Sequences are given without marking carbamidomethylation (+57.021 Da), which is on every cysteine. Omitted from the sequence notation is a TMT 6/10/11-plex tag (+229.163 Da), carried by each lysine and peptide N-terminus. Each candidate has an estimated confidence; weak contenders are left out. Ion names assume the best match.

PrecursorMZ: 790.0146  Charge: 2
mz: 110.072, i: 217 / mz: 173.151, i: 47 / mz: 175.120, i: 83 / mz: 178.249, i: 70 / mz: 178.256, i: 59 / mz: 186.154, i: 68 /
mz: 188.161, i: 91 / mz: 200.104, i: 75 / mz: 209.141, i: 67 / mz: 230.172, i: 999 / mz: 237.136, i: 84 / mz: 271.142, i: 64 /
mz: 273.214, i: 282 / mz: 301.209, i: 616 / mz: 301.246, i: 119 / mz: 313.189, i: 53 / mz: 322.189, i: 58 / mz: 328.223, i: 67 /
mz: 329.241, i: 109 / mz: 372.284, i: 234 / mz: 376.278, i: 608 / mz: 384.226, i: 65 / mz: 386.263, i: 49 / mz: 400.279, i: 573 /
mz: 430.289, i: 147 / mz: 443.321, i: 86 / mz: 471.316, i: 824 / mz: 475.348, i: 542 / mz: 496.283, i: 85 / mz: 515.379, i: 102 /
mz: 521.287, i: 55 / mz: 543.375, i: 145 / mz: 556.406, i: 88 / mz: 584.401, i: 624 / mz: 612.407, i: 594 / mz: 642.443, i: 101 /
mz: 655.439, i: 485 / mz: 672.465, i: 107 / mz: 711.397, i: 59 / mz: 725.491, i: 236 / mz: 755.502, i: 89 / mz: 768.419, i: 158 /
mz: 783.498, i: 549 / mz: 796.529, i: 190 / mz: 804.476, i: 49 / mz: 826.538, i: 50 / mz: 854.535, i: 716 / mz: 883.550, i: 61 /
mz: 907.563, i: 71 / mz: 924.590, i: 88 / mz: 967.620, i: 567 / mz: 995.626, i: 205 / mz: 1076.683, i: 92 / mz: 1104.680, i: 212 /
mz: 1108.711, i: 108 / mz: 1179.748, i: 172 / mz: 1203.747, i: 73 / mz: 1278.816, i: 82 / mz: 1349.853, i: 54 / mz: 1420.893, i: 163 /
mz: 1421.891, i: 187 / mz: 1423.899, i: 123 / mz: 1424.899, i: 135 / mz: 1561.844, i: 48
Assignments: 110.072 (immonium H) | 200.104 (int. AQ) | 209.141 (int. HV-CO) | 230.172 (intact tag) | 237.136 (int. HV) | 271.142 (int. AQA) | 273.214 (a1+) | 301.209 (b1+) | 313.189 (int. LAQ) | 322.189 (int. ALH) | 372.284 (a2+) | 376.278 (y1+) | 384.226 (int. ALAQ) | 400.279 (b2+) | 443.321 (a3+) | 471.316 (b3+) | 475.348 (y2+) | 556.406 (a4+) | 584.401 (b4+) | 612.407 (y3+) | 655.439 (b5+) | 725.491 (y4+) | 755.502 (a6+) | 783.498 (b6+) | 796.529 (y5+) | 826.538 (a7+) | 854.535 (b7+) | 907.563 (y6-NH3+) | 924.590 (y6+) | 967.620 (b8+) | 995.626 (y7+) | 1076.683 (a9+) | 1104.680 (b9+) | 1108.711 (y8+) | 1179.748 (y9+) | 1203.747 (b10+) | 1278.816 (y10+)
Best hit: AVALAQALHVK
Confidence: almost certain
Modified residues: only the fixed ones | Theoretical neutral mass: 1578.0023 Da | Backbone bonds with an ion: 10 of 10 | Observed mass: 1578.015 Da | Order taken from the database: none

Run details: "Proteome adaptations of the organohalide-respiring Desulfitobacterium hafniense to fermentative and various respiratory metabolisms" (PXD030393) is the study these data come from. The sample was obtained from Desulfitobacterium hafniense DCB-2. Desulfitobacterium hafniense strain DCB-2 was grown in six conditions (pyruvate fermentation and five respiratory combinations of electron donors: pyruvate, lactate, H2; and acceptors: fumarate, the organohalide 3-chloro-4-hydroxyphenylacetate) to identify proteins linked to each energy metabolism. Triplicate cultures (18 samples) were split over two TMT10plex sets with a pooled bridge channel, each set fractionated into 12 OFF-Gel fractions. Protease used: trypsin. How were the spectra acquired? On Orbitrap Fusion Lumos, using HCD.